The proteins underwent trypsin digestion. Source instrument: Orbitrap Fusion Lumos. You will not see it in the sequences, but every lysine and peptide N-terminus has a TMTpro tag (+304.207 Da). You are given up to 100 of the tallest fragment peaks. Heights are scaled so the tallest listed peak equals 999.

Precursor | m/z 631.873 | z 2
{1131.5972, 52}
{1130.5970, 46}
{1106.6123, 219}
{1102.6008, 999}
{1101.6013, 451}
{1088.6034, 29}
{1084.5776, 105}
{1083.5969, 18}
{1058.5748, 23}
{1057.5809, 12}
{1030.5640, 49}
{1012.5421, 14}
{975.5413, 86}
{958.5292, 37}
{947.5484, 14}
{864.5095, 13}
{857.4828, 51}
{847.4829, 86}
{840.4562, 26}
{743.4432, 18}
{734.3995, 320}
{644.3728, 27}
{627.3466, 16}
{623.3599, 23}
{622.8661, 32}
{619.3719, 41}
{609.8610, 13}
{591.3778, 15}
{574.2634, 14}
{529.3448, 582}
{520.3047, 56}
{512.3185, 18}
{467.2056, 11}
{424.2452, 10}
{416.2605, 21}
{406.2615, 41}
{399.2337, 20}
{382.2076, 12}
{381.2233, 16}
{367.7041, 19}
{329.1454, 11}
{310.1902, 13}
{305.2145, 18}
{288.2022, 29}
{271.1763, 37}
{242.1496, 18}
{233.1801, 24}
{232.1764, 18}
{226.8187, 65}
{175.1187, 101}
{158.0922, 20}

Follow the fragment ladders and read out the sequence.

The precursor at m/z 631.873 with charge 2+ has a neutral mass of 1261.731 Da.

y ions: C-terminus first, starting mass water plus a proton (19.018):
y1 175.1187: +156.1009 = R
y2 288.2022: +113.0835 = L/I
y3 416.2605: +128.0583 = Q
y4 529.3448: +113.0843 = L/I
y5 644.3728: +115.0280 = D
y6 743.4432: +99.0704 = V
y7 857.4828: +114.0396 = N
From the last y ion to the whole peptide (MH+): 405.26 = T with the terminal +304.21

The b ladder begins at 1.007 (a proton) and is read from the N-terminus:
b1 406.2615: +405.2542 = T with the terminal +304.21
b2 520.3047: +114.0432 = N
b3 619.3719: +99.0672 = V
b4 734.3995: +115.0276 = D
b5 847.4829: +113.0834 = L/I
b6 975.5413: +128.0584 = Q
From the final b ion to the whole peptide (MH+ minus water): 269.19 = a gap that could be L/I + R

The peptide matched here is TNVDLQIR; its mass is calculated as 1261.731 Da. Telling L from I takes more than these masses.

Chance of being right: 0.99
Peak identities:
  175.1187 y1
  288.2022 y2
  416.2605 y3
  529.3448 y4
  644.3728 y5
  743.4432 y6
  857.4828 y7
  406.2615 b1
  520.3047 b2
  619.3719 b3
  734.3995 b4
  847.4829 b5
  975.5413 b6
  158.0922 y1-17
  271.1763 y2-17
  399.2337 y3-17
  512.3185 y4-17
  627.3466 y5-17
  840.4562 y7-17
  591.3778 a3
  947.5484 a6
  622.8661 prec-18^2
  623.3599 prec-17^2
  242.1496 int(LQ)
  329.1454 int(NVD)
  305.2145 whole tag